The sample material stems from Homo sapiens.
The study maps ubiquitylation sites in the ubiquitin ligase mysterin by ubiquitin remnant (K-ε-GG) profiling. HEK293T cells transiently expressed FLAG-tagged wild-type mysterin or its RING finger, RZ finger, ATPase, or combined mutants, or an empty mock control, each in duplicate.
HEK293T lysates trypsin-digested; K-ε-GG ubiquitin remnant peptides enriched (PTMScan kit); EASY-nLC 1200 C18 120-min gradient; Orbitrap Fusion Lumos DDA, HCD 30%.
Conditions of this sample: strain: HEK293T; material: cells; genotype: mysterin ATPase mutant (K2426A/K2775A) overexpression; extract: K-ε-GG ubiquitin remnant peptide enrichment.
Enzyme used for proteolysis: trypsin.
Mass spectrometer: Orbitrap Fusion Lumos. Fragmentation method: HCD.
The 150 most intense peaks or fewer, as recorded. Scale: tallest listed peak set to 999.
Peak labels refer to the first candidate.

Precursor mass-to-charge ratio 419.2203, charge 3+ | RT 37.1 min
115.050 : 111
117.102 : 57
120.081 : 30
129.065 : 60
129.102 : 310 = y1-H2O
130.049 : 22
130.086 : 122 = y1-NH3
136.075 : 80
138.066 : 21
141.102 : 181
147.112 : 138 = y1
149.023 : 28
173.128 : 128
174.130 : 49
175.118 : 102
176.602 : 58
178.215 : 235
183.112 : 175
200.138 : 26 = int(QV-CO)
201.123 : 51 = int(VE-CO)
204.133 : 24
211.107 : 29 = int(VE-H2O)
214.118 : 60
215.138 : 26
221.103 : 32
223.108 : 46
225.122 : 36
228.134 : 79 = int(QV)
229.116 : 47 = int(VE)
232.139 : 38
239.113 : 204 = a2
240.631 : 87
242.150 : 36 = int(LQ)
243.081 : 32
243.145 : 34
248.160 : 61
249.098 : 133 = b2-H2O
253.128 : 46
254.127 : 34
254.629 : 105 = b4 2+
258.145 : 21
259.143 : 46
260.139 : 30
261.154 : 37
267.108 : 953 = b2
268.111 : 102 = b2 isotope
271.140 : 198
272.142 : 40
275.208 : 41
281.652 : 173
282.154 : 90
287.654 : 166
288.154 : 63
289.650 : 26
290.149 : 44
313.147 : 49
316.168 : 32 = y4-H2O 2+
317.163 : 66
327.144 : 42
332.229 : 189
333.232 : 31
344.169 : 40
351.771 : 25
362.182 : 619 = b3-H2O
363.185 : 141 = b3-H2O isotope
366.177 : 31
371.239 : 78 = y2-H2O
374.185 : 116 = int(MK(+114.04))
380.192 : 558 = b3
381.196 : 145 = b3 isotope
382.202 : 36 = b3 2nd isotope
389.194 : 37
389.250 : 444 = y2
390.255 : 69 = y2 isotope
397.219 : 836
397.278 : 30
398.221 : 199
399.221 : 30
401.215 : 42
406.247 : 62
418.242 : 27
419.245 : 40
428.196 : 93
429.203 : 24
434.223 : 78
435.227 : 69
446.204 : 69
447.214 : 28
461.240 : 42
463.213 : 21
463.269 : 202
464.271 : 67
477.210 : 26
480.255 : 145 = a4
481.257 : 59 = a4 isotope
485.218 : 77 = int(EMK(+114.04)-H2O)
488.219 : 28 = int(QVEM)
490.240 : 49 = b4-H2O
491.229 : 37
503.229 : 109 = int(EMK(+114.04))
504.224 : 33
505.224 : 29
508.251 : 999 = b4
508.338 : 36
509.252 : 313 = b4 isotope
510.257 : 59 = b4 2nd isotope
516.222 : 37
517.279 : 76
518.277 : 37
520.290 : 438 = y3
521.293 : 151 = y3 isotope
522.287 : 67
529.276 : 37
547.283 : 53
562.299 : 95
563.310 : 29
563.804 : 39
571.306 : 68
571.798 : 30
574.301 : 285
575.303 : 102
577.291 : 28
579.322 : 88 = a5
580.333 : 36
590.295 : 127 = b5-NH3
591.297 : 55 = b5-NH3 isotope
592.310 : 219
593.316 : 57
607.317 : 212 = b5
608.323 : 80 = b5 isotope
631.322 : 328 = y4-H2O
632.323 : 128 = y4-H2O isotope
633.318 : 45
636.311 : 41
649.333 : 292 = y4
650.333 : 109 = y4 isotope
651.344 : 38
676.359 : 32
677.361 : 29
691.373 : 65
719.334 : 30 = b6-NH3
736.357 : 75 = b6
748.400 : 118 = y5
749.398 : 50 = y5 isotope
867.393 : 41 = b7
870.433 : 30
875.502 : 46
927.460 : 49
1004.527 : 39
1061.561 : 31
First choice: HELQVEMK(+114.04)K
Posterior probability: 99%
Modifications: a diglycine remnant of ubiquitin on K8 | Share of listed intensity explained: 55% | Bonds covered: 7 of 8 | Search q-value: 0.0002